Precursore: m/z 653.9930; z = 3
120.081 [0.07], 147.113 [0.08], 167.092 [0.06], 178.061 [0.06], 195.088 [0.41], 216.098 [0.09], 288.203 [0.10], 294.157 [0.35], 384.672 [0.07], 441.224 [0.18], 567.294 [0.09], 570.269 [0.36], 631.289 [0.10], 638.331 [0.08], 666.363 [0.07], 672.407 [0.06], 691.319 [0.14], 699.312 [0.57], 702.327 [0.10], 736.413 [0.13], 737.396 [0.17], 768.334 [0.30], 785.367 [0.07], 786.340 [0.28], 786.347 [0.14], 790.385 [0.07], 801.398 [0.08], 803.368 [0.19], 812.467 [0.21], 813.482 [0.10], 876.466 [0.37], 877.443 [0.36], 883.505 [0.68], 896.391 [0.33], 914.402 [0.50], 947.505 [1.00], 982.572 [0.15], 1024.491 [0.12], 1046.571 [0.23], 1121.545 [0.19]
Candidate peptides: {"GHVFEESQVAGT(-18.01)PM(+15.99)FVVK": "highly likely, 85%", "another sequence or form": "less likely, 15%"}
Mods: dehydration on T12 and oxidation on M14
Elemental formula: C89H134N22O26S
Theoretical neutral mass: 1958.9560 Da
Error: +0.6 ppm
Observed mass: 1958.957 Da
Residues whose order the peaks leave open: G1-H2, G11-T12, P13-V17
Peak assignments:
947.51	y(9)
883.51	y(9)-CH4SO
699.31	b(6)
914.40	b(8)
195.09	b(2)
876.47	y(8)
570.27	b(5)
294.16	b(3)
896.39	b(8)-H2O
768.33	b(7)-H2O
786.34	b(7)
1046.57	y(10)
812.47	y(8)-CH4SO
441.22	b(4)
982.57	y(10)-CH4SO
736.41	y(6)
216.10	int SQ
147.11	y(1)
384.67	b(7)-H2O++
120.08	imm(F)
672.41	y(6)-CH4SO
167.09	a(2)

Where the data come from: Organisms in this study: Spodoptera frugiperda and Trichoplusia ni. Conditions of this sample: strain: High Five; material: cells; extract: tryptic peptides, high pH reversed-phase prefractionated; method: MaxQuant Andromeda peak list, HCD FTMS. The proteins underwent trypsin digestion. Fragment m/z values are singly charged equivalents where a charge could be assigned, and as recorded otherwise.